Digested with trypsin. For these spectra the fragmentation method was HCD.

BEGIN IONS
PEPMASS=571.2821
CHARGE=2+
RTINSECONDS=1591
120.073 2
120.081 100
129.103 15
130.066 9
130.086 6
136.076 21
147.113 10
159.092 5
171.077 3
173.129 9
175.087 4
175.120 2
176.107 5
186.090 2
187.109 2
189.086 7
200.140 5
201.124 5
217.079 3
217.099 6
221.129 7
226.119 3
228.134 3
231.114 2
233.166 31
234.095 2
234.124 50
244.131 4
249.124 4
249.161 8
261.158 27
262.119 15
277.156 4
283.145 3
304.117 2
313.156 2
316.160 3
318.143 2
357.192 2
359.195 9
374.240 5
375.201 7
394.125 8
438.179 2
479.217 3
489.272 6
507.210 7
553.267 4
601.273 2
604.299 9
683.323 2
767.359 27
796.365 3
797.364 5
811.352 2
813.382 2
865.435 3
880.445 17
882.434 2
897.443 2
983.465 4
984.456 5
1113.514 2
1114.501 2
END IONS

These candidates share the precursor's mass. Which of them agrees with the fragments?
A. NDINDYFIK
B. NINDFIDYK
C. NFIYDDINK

C fits best. In terms of matched b and y ions, the counts are 1 for A, 2 for B and 9 for C.

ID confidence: 99%
Annotation:
imm. F	120.081
y(1)-H2O	129.103
y(1)-NH3	130.086
imm. Y	136.076
y(1)	147.113
internal IN-CO	200.140
internal IN	228.134
a(2)	234.124
y(2)-NH3	244.131
internal IY-CO	249.161
y(2)	261.158
b(2)	262.119
internal IY	277.156
b(3)-H2O	357.192
y(3)	374.240
b(3)	375.201
internal YDD	394.125
y(4)	489.272
internal IYDD	507.210
y(5)	604.299
y(6)	767.359
y(7)	880.445